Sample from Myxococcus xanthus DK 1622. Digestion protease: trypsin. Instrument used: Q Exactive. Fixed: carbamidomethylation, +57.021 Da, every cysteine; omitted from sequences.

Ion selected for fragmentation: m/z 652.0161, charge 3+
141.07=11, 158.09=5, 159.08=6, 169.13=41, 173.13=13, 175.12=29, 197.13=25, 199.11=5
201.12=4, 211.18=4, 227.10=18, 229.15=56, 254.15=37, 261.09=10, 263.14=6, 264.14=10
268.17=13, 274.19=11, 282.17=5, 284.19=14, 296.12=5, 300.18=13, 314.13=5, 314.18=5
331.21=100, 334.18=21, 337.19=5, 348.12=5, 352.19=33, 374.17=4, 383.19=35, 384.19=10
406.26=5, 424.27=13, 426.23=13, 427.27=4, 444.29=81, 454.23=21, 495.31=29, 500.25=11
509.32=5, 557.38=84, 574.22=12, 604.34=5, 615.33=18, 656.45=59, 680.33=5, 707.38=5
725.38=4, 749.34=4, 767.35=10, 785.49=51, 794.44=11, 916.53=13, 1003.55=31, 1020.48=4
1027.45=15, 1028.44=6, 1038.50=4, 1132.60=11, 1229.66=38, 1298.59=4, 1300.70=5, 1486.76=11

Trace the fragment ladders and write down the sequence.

The precursor, m/z 652.0161 with charge state 3+, has neutral mass 1953.026 Da.

y ions: C-terminus first, starting mass water plus a proton (19.018):
y1 175.12: +156.10 = R
y2 274.19: +99.07 = V
y3 331.21: +57.02 = G
y4 444.29: +113.08 = L/I
y5 557.38: +113.09 = L/I
y6 656.45: +99.07 = V
y7 785.49: +129.04 = E
y8 916.53: +131.04 = M
y9 1003.55: +87.02 = S
y10 1132.60: +129.05 = E
y11 1229.66: +97.06 = P
y12 1300.70: +71.04 = A
y(n) 1486.76: +186.06 = a gap (could be W, or A + D, or E + G, in either order)
From the final y ion to the whole peptide (MH+): 467.27 = an open gap

Start at 1.007 (a proton) and follow the b series from the N-terminus:
b2 159.08: +158.07 = a gap (could be A + S, or G + T, in either order)
b(n) 725.38: +566.30 = an open gap
b(n) 1038.50: +313.12 = an open gap
b(n) 1298.59: +260.09 = a gap (could be E + M, in either order)

The complement of y 1486.76 lies 309.20 from b 159.08: an open gap

These steps get as far as [158.07 Da][309.20 Da][186.06 Da]APESMEVLLGVR, leaving the gaps open. Any L could be I.

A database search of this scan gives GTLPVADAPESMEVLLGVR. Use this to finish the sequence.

158.07 Da is GT, whose residues add up to 158.069.
309.20 Da is LPV, whose residues add up to 309.205.
186.06 Da is AD, whose residues add up to 186.064.
The peptide's calculated mass is 1953.024 Da.

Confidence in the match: firm
Annotated peaks:
b2-18	141.07
y1-17	158.09
b2	159.08
internal PV-28	169.13
y1	175.12
internal PV	197.13
internal PE-28	199.11
internal PE	227.10
b3-18	254.15
internal ME	261.09
internal PVA	268.17
y2	274.19
internal PES-18	296.12
internal PES	314.13
y3-17	314.18
y3	331.21
internal ESM	348.12
internal PVAD	383.19
y4-17	427.27
y4	444.29
internal PVADA	454.23
y5	557.38
internal PESME	574.22
y11^2	615.33
y6	656.45
b8-18	707.38
b8	725.38
y7	785.49
y8	916.53
y9	1003.55
b11	1038.50
y10	1132.60
y11	1229.66
b13	1298.59
y12	1300.70
y14	1486.76